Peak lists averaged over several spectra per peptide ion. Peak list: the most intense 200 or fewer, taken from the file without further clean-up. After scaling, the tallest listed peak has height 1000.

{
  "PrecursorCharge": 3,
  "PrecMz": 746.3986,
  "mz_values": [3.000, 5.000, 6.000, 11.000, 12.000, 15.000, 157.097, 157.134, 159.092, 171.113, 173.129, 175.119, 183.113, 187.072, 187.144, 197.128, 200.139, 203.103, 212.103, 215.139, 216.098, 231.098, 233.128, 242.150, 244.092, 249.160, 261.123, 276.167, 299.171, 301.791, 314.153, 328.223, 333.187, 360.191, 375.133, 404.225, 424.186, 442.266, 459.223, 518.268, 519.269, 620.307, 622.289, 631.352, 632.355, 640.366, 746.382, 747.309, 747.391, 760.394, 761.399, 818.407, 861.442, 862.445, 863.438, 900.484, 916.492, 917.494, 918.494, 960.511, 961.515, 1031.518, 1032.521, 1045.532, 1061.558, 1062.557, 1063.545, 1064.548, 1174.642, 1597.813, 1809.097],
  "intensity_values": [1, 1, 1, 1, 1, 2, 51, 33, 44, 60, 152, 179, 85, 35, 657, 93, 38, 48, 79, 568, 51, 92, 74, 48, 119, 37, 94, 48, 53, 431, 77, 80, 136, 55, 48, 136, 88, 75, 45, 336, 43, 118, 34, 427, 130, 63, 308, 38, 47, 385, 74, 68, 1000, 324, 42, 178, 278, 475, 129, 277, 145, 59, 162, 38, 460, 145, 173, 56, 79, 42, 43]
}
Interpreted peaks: [(175.119, "y1"), (187.144, "a2"), (197.128, "b2-18"), (203.103, "internal TE-28"), (212.103, "internal NP"), (215.139, "b2"), (231.098, "internal TE"), (233.128, "internal PY-28"), (261.123, "internal PY"), (276.167, "y2"), (299.171, "internal LNA"), (328.223, "b3"), (333.187, "y3"), (404.225, "y4"), (424.186, "internal PYY"), (442.266, "b4"), (459.223, "internal PTPY"), (518.268, "y5"), (519.269, "y5 M+1"), (622.289, "internal PTPYY"), (631.352, "y6"), (632.355, "y6 M+1"), (640.366, "b6"), (760.394, "y7"), (761.399, "y7 M+1"), (861.442, "y8"), (862.445, "y8 M+1"), (863.438, "y8 M+2"), (900.484, "b8"), (960.511, "y9"), (961.515, "y9 M+1"), (1045.532, "b9-18"), (1061.558, "y10"), (1062.557, "y10 M+1"), (1063.545, "b9"), (1064.548, "b9 M+1"), (1174.642, "y11"), (1597.813, "y14")]
Best match: TLINPTPYYLTVTELNAGTR
P(correct): 99%
Mods: none
Calculated mass: 2236.1739 Da
Explained intensity: 69%
Backbone bonds with an ion: 16 of 19
Protein match: Chaperone protein FimC (fimC, P31697)
Protein positions: 177-196
Residues the ladder does not order: T1-L2, P5-T6, P7-Y8

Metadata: Biological source: Escherichia coli. Method used for fragmentation: HCD.